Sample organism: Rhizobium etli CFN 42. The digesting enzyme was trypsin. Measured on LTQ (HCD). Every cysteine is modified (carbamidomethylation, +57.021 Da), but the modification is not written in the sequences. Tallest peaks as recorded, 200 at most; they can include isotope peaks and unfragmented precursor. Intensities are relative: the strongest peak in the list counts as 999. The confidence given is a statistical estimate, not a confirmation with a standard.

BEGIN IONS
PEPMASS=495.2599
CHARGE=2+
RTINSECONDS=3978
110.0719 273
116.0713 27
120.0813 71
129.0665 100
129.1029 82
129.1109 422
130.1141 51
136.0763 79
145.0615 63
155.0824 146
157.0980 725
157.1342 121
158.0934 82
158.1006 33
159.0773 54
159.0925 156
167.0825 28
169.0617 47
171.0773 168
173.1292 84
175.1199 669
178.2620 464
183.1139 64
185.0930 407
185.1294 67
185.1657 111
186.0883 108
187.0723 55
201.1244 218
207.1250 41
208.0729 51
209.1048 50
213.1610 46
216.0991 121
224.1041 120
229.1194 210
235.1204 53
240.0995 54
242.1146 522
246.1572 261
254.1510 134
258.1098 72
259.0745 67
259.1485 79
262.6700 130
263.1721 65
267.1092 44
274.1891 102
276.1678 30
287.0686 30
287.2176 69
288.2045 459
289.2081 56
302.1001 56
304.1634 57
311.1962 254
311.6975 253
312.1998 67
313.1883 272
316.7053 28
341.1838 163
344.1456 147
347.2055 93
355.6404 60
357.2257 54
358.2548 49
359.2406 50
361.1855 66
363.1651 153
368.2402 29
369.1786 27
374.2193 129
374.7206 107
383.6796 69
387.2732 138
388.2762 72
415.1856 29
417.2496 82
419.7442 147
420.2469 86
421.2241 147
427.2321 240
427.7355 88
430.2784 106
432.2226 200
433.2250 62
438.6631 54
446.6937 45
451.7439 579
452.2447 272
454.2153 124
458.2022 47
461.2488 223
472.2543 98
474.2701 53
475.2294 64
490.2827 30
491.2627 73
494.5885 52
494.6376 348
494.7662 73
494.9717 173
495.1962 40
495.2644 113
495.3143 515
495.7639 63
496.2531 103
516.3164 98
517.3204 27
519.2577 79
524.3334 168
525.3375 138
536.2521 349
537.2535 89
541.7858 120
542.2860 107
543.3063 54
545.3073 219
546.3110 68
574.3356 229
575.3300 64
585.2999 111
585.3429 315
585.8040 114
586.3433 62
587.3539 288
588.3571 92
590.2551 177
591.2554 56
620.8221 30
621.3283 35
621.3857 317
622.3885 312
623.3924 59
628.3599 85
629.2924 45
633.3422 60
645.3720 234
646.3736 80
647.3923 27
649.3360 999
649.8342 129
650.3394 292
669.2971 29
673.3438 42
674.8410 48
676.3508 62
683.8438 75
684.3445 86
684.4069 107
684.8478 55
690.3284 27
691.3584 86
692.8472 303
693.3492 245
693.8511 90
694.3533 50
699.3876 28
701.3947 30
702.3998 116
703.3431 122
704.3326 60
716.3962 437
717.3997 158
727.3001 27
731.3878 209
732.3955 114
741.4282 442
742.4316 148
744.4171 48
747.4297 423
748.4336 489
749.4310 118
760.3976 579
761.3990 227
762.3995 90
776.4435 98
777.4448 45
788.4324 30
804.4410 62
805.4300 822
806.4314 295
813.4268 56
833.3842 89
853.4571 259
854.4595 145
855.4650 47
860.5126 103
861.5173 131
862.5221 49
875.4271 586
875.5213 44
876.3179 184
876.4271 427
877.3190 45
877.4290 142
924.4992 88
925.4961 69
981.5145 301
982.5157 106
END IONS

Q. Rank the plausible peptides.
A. SPGVLDM[+15.9949]VR
Certainty: very strong, 99%

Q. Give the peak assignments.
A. 175.12 (y1), 274.19 (y2), 421.22 (y3), 536.25 (y4), 649.34 (y5), 805.43 (y7), 451.74 (y8²⁺), 185.09 (b2), 242.11 (b3), 341.18 (b4), 158.09 (y1-NH3), 357.23 (y3-CH4SO), 472.25 (y4-CH4SO), 684.41 (y6-CH4SO), 741.43 (y7-CH4SO), 419.74 (y8-CH4SO²⁺), 167.08 (b2-H2O), 224.10 (b3-H2O), 157.10 (a2), 313.19 (a4), 254.15 (internal PGV), 158.10 (a2 iso1), 420.25 (y8-CH4SO²⁺ iso1), 452.24 (y8²⁺ iso1), 537.25 (y4 iso1), 650.34 (y5 iso1), 742.43 (y7-CH4SO iso1), 806.43 (y7 iso1)
Probably co-isolated: IDDALNATR, charge 2, m/z 494.76; its peaks: 229.12 (b2), 276.17 (y2), 344.15 (b3), 347.21 (y3), 415.19 (b4), 461.25 (y4), 574.34 (y5), 645.37 (y6), 760.40 (y7), 875.43 (y8)